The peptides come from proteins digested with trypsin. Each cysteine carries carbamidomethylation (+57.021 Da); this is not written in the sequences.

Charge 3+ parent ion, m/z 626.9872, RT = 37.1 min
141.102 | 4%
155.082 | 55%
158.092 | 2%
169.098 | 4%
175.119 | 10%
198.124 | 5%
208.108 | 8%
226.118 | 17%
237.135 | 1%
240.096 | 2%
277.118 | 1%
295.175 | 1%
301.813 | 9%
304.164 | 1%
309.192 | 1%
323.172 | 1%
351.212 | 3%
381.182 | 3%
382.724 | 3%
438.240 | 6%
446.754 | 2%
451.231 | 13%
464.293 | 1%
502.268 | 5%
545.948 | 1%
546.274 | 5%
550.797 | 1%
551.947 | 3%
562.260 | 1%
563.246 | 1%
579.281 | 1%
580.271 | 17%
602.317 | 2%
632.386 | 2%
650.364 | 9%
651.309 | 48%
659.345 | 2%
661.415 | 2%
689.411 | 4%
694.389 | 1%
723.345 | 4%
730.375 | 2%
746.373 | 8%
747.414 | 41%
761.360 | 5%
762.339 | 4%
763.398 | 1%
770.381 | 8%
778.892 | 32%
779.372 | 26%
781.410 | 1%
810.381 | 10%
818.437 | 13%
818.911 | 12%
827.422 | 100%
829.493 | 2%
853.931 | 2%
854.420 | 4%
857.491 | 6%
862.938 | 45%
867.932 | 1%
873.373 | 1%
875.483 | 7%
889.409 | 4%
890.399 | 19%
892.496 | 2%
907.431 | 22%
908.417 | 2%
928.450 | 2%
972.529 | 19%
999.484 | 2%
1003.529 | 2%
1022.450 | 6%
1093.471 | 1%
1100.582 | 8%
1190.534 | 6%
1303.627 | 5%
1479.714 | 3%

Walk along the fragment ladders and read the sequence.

Precursor at m/z 626.9872 and 3+, hence neutral mass 1877.940 Da.

y-ion series, C-terminus onward, starting at 19.018 (water plus a proton):
y1 175.119: +156.101 = R
y2 304.164: +129.045 = E
y3 451.231: +147.067 = F
y4 580.271: +129.040 = E
y5 651.309: +71.038 = A
y6 779.372: +128.063 = Q
y7 907.431: +128.059 = Q
y8 1022.450: +115.019 = D
y10 1190.534: +168.084 = a gap consistent with A + P
y11 1303.627: +113.093 = L/I
From the final y ion to the whole peptide (MH+): 575.32 = residues not identified by this step

b series read N-terminus first; origin at a proton (1.007):
b2 155.082: +154.075 = a gap consistent with G + P
b3 226.118: +71.036 = A
b4 323.172: +97.054 = P
b ion 689.411: +366.239 = residues not identified by this step
b ion 857.491: +168.080 = a gap consistent with A + P
b ion 972.529: +115.038 = D
b ion 1100.582: +128.053 = Q

Joining the ladders at b 323.172 and y 1303.627: 253.16 = a gap consistent with P + R

From these steps alone: [gap 154.075]AP[gap 253.16]L[gap 168.080]DQQAEFER. Any L could be I.

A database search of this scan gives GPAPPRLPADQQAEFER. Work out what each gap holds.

Gap 154.075 -> GP (154.074)
Gap 253.16 -> PR (253.154)
Gap 168.080 -> PA (168.090)
Calculated mass 1877.938 Da; observed 1877.940 Da.

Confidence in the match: near certain
Peak identities: 141.102 internal PA-CO, 155.082 b2, 158.092 y1-NH3, 169.098 internal PA, 175.119 y1, 198.124 a3, 208.108 b3-H2O, 226.118 b3, 277.118 internal EF, 295.175 a4, 304.164 y2, 323.172 b4, 351.212 internal PPR, 381.182 y6-H2O 2+, 451.231 y3, 550.797 b11 2+, 551.947 y14 3+, 562.260 y4-H2O, 563.246 y4-NH3, 580.271 y4, 632.386 internal PAPPRL, 650.364 internal PRLPAD, 651.309 y5, 661.415 a7, 689.411 b7, 730.375 y12 2+, 761.360 y6-H2O, 762.339 y6-NH3, 770.381 y13-NH3 2+, 778.892 y13 2+, 779.372 y6, 818.911 y14-NH3 2+, 827.422 y14 2+, 853.931 y15-H2O 2+, 854.420 y15-NH3 2+, 857.491 b9, 862.938 y15 2+, 889.409 y7-H2O, 890.399 y7-NH3, 907.431 y7, 972.529 b10, 1022.450 y8, 1100.582 b11, 1190.534 y10, 1303.627 y11
Likely also present: STGVHVLSM[+15.9949]AASGSSGM[+15.9949]LR (3+), giving 694.389 b7, 723.345 y7, 810.381 y8, 928.450 b9